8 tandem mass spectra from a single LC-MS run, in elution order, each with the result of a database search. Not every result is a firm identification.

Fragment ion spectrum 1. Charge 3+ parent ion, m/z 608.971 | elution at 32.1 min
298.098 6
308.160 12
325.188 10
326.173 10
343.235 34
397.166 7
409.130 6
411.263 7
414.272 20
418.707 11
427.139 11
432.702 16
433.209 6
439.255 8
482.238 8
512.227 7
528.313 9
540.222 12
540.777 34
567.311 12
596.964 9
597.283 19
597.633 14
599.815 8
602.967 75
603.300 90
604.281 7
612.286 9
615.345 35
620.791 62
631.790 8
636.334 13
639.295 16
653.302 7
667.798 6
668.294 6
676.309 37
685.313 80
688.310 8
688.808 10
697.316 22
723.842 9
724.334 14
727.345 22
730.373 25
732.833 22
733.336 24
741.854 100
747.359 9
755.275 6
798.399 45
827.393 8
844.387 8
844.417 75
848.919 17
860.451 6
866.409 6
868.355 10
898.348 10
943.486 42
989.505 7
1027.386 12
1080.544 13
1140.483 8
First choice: none found

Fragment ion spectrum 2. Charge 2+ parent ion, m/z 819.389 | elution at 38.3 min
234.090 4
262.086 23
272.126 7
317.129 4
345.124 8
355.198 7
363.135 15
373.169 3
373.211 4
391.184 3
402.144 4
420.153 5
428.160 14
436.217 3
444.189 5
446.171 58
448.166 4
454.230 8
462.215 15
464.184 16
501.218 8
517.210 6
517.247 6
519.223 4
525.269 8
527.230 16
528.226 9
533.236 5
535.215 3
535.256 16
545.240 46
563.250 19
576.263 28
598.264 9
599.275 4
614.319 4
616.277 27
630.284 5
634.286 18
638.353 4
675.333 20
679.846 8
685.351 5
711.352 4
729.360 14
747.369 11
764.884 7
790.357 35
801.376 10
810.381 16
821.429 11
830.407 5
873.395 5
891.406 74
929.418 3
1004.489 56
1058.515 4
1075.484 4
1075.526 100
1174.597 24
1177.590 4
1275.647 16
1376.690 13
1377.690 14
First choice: TC(pam)STVALTDVNAEDK, probability 70%; or another sequence or form, probability 30%
Annotated peaks: y3 at 391.184, y4 at 462.215, y5 at 576.263, y6 at 675.333, y7 at 790.357, y8 at 891.406, y9 at 1004.489, y10 at 1075.526, y11 at 1174.597, y12 at 1275.647, b3 at 363.135, b4 at 464.184, b5 at 563.250, b6 at 634.286, b7 at 747.369, y3-H2O at 373.169, y8-H2O at 873.395, b3-H2O at 345.124, b4-H2O at 446.171, b5-H2O at 545.240, b6-H2O at 616.277, b7-H2O at 729.360, b8-H2O at 830.407, a5 at 535.256, prec-H2O++ at 810.381, internal C(pam)S-CO at 234.090, internal C(pam)S at 262.086

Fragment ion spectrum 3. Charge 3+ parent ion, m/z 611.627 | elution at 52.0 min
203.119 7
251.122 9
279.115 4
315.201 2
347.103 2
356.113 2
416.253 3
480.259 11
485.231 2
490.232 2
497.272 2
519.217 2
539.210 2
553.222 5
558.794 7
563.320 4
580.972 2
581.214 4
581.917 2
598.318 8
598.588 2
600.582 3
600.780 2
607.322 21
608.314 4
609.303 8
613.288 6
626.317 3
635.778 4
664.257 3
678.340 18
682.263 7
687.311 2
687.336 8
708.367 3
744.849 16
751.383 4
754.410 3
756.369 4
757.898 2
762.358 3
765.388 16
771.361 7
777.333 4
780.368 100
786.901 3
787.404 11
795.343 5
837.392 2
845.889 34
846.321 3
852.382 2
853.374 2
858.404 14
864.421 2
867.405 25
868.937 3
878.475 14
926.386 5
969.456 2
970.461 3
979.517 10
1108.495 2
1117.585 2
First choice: VES(-h2o)GKLEEDWDFTAPK, probability 35%; or VE(-h2o)SGKLEEDWDFTAPK, probability 25%; or VESGKLE(-h2o)EDWDFTAPK, probability 25%; or another sequence or form, probability 15%
Same sequence; the site is what is uncertain.
Annotated peaks, assuming the first: y3 at 315.201, y4 at 416.253, y5 at 563.320, y6 at 678.340, y7 at 864.421, y8++ at 490.232, y9 at 1108.495, y15++ at 867.405, b9 at 969.456, b9++ at 485.231, b11++ at 635.778, y15-H2O++ at 858.404, b7-NH3 at 708.367, b8-NH3 at 837.392

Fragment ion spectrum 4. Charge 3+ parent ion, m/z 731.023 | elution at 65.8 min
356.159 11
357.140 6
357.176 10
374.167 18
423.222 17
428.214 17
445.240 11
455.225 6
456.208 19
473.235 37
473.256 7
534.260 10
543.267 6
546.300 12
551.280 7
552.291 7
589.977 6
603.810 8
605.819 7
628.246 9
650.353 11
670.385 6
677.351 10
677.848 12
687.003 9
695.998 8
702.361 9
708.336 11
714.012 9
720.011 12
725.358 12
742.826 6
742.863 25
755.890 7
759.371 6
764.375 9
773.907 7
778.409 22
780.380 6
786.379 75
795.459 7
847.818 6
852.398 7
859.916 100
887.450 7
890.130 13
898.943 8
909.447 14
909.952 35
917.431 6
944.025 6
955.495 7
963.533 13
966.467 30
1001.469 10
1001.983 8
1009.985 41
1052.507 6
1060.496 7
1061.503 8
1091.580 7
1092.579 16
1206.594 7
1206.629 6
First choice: ATSNVFSMFDQK(cam)QVQEFK, probability 90%
Calculated mass: 2190.0416 Da | Matched intensity: 64% | Bonds covered: 15 of 17 | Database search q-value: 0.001
Annotated peaks: y3 at 423.222, y4 at 551.280, y5 at 650.353, y6 at 778.409, y7 at 963.533, y8 at 1091.580, y8++ at 546.300, y9 at 1206.594, y9++ at 603.810, y10++ at 677.351, y11++ at 742.863, y12++ at 786.379, y13++ at 859.916, y14++ at 909.447, y15++ at 966.467, y16++ at 1009.985, y17++ at 1060.496, b4 at 374.167, b5 at 473.235, y4-NH3 at 534.260, y7-H2O++ at 473.256, y16-NH3++ at 1001.469, b4-H2O at 356.159, b4-NH3 at 357.140, b5-H2O at 455.225, b5-NH3 at 456.208, a5 at 445.240, internal VQE at 357.176, y10++ 13C at 677.848

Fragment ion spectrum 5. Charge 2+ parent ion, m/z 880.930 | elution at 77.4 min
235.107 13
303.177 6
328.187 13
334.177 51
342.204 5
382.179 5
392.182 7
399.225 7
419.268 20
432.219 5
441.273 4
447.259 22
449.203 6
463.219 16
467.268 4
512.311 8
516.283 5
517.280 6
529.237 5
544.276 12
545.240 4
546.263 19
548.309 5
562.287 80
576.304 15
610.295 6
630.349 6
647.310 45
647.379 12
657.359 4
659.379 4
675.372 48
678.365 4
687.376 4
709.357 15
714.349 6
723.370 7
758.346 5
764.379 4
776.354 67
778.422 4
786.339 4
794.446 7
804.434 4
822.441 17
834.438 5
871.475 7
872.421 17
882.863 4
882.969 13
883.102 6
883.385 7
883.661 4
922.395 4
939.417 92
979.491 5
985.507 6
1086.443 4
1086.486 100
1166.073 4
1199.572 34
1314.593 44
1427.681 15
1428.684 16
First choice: no confident match

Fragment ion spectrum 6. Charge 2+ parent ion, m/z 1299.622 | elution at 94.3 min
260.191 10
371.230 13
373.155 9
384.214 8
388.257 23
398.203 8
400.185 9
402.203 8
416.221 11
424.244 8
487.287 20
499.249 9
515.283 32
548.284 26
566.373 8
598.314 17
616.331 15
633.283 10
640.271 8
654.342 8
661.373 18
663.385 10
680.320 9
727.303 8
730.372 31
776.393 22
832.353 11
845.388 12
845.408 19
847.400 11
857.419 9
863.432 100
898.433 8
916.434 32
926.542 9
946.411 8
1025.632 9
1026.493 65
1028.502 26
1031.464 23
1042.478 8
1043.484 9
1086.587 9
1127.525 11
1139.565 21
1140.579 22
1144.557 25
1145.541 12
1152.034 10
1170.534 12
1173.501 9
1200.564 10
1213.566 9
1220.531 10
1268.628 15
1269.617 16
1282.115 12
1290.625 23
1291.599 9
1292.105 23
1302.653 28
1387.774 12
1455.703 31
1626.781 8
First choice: no confident match

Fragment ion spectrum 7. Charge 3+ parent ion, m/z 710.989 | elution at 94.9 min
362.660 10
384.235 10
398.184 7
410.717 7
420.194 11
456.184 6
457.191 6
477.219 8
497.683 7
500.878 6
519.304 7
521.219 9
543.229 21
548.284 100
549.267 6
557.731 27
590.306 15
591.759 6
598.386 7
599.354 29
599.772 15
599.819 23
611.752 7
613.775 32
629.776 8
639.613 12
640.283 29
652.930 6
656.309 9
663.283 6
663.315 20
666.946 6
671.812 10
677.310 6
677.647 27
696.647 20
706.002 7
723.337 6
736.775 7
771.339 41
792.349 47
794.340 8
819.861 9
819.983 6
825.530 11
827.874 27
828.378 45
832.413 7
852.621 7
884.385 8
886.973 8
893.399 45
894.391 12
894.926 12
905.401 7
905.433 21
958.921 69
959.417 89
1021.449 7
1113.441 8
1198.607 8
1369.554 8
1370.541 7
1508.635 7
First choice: TLMMLPADMALIEDPEFR with a calcium ion in place of two protons (+37.947 Da) (unlocalised), probability 90%
Annotated peaks: y4 at 548.284, y5 at 663.315, y6 at 792.349, y7 at 905.433, y13++ at 771.339, y14++ at 827.874, y15++ at 893.399, y16++ at 958.921, y16+++ at 639.613, y17+++ at 677.310, b4 at 477.219, b5 at 590.306, b10 at 1113.441, y15-H2O++ at 884.385, y14++ 13C at 828.378, y16++ 13C at 959.417

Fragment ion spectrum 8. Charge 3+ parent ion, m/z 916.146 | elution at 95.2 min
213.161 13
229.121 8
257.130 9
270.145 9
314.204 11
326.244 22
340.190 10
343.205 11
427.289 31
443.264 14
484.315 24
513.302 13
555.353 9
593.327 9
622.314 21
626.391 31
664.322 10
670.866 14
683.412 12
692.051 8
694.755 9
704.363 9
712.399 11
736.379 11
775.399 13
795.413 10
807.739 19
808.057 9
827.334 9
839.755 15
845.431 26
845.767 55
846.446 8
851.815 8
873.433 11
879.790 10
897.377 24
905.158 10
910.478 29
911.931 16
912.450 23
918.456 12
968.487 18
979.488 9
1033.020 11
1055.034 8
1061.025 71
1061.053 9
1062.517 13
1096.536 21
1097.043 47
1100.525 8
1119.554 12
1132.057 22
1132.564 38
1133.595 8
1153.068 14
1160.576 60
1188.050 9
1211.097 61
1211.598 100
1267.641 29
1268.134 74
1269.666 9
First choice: IVITGAAGQIAYSLIHQIC(cam)N(deam)GDVFGK, probability 90%
Calculated mass: 2745.4160 Da | Matched intensity: 68% | Bonds covered: 11 of 25 | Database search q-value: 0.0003
Annotated peaks: y6 at 622.314, y8 at 897.377, y16++ at 911.931, y17++ at 968.487, y19++ at 1061.025, y20++ at 1096.536, y21++ at 1132.057, y22++ at 1160.576, y23++ at 1211.097, y23+++ at 807.739, y24++ at 1267.641, y24+++ at 845.431, b2 at 213.161, b3 at 326.244, b4 at 427.289, b5 at 484.315, b6 at 555.353, b7 at 626.391, b8 at 683.412, prec-NH3+++ at 910.478, y24+++ 13C at 845.767, y20++ 13C at 1097.043, y21++ 13C at 1132.564, y23++ 13C at 1211.598, y24++ 13C at 1268.134

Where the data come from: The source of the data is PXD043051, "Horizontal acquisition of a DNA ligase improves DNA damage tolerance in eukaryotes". Organism of origin: Adineta vaga. Soluble protein extraction by Dounce lysis, dialysis, FASP tryptic digestion, nanoUHPLC (C18 25 cm) on timsTOF Pro (Bruker) nanoLC-MS/MS. The proteins underwent trypsin digestion. Instrument of acquisition: timsTOF Pro.